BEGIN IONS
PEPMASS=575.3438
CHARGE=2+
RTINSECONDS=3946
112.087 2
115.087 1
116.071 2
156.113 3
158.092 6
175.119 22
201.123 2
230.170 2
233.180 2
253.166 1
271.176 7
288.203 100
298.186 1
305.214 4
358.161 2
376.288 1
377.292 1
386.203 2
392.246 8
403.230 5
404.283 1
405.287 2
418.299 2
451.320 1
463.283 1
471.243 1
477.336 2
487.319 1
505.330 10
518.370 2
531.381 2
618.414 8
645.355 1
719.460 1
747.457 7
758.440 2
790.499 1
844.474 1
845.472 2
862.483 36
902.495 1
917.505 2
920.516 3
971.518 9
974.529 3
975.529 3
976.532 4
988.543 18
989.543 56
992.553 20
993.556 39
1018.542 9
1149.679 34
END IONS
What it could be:
  [+304.2071]-SILEDLR | 0.60
  [+304.2071]-SLLEDIR | 0.35
  [+304.2071]-SIIEDLR | 0.05
Neutral mass: 1148.673 Da
Peaks accounted for under the best match: 175.119 y1 +R, 288.203 y2 +L, 403.230 y3 +D, 645.355 y5 +LE, 758.440 y6 +I, 392.246 b1 +[+304.2071]-S, 505.330 b2 +I, 618.414 b3 +L, 747.457 b4 +E, 862.483 b5 +D, 158.092 y1-NH3, 271.176 y2-NH3, 386.203 y3-NH3, 487.319 b2-H2O, 844.474 b5-H2O, 477.336 a2, 719.460 a4, 1149.679 precursor, 358.161 internal LED, 471.243 internal ILED, 112.087 R-NH3 immonium, 305.214 tag ion

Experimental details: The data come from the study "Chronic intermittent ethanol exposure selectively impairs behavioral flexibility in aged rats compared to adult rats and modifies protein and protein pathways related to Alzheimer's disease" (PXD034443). Organism: Rattus norvegicus. The sample: material: hippocampus; time: aged (70 weeks old at start); tmt mix: ethanol gavage and water gavage rats; fraction: 23. The digesting enzyme was trypsin. Spectra from Q Exactive HF.